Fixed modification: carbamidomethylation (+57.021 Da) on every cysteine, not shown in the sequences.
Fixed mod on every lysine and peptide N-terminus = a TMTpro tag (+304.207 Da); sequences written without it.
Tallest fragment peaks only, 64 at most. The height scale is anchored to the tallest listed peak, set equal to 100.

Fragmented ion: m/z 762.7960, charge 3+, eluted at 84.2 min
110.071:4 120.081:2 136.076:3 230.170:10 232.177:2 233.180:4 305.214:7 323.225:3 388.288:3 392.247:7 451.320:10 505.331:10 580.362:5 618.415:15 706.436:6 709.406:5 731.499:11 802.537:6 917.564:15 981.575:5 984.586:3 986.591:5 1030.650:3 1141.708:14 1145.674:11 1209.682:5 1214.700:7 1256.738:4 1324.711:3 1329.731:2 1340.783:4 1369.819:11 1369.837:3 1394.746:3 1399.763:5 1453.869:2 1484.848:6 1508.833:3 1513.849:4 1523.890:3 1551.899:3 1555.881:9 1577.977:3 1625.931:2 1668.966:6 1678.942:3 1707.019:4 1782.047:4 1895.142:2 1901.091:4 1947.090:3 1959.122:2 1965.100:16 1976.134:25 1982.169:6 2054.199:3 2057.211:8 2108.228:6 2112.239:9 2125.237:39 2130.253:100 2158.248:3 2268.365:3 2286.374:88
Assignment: SLLLADLDKEEK
Reliability: 99%
Modifications: only the fixed ones; Calculated mass: 2285.3664 Da; Precursor mass error: -0.1 ppm; Backbone bonds with an ion: 11 of 11; Protein match: Adenomatous polyposis coli protein (Apc, P70478); Measured neutral mass: 2285.366 Da; Order taken from the database: none
Fragment ions: 451.320 = y1+; 580.362 = y2+; 709.406 = y3+; 1141.708 = y4+; 1256.738 = y5+; 1369.819 = y6+; 1484.848 = y7+; 1555.881 = y8+; 1668.966 = y9+; 1782.047 = y10+; 1895.142 = y11+; 392.247 = b1+; 505.331 = b2+; 618.415 = b3+; 731.499 = b4+; 802.537 = b5+; 917.564 = b6+; 1030.650 = b7+; 1145.674 = b8+; 1577.977 = b9+; 1707.019 = b10+; 2286.374 = prec+; 305.214 = intact tag

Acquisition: The material is from Rattus norvegicus. The sample: material: hippocampus; time: young adult (8 weeks old at start); tmt mix: ethanol gavage and water gavage rats; fraction: 9. enzyme=trypsin. Measured on Q Exactive HF.